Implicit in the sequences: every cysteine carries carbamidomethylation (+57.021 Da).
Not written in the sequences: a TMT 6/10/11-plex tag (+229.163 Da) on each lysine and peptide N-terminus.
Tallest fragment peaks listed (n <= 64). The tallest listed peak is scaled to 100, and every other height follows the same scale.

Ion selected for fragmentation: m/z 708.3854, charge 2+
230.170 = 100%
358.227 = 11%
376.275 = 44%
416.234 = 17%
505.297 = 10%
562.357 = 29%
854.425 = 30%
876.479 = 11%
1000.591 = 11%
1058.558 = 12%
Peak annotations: y1 = 376.28, y2 = 562.36, y6 = 1058.56, b1 = 358.23, b2 = 505.30, b5 = 854.43, whole tag = 230.17
Call: QFFSDWK
Conf.: 99%
Modifications: only the fixed ones
Molecular formula: C63[13C]8H100N12[15N]2O16
Error: -6.2 ppm
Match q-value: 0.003
Protein match: Macrophage-capping protein (scinlb, A5PMZ3)
Species: Danio rerio
Stretches of unproven order: F3-D5

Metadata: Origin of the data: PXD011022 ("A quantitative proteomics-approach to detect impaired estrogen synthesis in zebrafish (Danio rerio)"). The analysed material came from Danio rerio. Recorded for this sample: material: testis; time: 21 days exposure. Proteins were digested with trypsin. Run on Q Exactive.